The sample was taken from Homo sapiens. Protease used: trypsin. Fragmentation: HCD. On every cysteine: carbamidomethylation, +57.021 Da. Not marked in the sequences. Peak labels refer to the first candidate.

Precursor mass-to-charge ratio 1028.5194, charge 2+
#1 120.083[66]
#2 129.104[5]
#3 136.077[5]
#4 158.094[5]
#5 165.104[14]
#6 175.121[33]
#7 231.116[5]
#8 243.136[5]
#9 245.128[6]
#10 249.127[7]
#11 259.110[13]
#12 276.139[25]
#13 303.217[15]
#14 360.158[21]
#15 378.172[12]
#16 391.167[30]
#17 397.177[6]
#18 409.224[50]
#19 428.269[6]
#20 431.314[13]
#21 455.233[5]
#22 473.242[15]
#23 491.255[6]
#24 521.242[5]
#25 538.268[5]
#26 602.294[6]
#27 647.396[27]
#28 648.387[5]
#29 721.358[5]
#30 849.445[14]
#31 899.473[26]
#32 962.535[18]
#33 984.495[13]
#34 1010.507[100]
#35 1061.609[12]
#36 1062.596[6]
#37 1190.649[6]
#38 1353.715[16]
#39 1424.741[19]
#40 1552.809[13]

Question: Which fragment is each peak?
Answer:
mz,ion
303.22,y2
431.31,y3
647.40,y5
849.45,y7
962.54,y8
1061.61,y9
1190.65,y10
1353.72,y11
1424.74,y12
1552.81,y14
276.14,b2
391.17,b3
129.10,y1-H2O
259.11,b2-NH3
120.08,F immonium
136.08,Y immonium

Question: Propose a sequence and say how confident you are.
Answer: FQDLGAAYEVLSDSEKRK
Probability: 90%
Could also be: none close

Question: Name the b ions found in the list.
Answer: b2 and b3.

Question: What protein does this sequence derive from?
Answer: DnaJ homolog subfamily B member 11 (DNAJB11, Q9UBS4), residues 67 to 84.

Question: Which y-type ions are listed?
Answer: y2, y3, y5, y7, y8, y9, y10, y11, y12 and y14.